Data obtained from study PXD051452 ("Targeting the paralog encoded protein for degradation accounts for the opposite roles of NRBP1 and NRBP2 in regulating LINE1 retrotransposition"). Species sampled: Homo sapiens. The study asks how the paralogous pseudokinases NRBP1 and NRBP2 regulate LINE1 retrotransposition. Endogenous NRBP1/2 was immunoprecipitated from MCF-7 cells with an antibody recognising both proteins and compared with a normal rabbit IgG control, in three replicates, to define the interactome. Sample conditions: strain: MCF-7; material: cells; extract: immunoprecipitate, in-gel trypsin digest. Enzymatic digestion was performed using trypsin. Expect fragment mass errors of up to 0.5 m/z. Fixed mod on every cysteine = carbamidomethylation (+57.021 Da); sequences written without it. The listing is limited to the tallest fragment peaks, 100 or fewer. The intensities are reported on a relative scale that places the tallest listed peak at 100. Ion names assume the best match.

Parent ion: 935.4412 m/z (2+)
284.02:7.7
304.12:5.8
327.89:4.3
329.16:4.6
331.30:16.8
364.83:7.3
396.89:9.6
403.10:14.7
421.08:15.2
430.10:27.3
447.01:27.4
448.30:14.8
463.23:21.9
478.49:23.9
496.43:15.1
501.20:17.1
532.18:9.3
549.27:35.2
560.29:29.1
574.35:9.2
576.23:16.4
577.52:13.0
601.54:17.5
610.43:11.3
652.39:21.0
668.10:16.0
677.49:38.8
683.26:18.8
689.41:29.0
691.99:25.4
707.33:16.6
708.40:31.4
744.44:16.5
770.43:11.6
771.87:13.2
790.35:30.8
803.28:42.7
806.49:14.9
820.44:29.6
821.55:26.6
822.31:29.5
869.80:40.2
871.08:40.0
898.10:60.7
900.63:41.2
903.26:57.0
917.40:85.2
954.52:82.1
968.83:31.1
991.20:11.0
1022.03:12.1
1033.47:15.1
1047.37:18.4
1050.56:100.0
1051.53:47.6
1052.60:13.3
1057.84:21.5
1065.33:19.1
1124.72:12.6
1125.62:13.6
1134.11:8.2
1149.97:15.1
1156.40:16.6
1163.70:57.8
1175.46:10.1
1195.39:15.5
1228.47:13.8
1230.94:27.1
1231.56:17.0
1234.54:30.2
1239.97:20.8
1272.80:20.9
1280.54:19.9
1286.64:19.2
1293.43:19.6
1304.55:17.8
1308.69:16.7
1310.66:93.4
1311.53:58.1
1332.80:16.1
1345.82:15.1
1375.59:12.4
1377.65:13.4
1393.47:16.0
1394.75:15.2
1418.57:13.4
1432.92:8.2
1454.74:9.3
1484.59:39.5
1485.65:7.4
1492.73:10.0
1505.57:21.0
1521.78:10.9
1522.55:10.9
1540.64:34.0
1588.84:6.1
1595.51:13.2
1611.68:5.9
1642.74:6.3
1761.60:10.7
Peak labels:
mz,ion
331.30,y3 +GVR
549.27,y5 +AF
677.49,y6 +Q
806.49,y7 +E
1050.56,y9 +DE
1163.70,y10 +I
1310.66,y11 +F
560.29,b4
707.33,b5 +F
820.44,b6 +I
1033.47,y9-NH3
430.10,b3-NH3
689.41,b5-H2O
1175.46,b9-H2O
1304.55,b10-NH3
1375.59,b11-NH3
1521.78,b12-H2O
1051.53,y9+i
1311.53,y11+i
Candidate: NNW(diox)IFIDEEQAFGVR [0.90]
Theoretical neutral mass: 1868.8693 Da | Precursor error: -0.8 ppm | Share of listed intensity explained: 29% | Bonds covered: 7 of 14 | Protein: Protein PRRC2B (PRRC2B, Q5JSZ5) | Position in protein: 1047-1061 | Protein's organism: Homo sapiens | Neutral mass: 1868.868 Da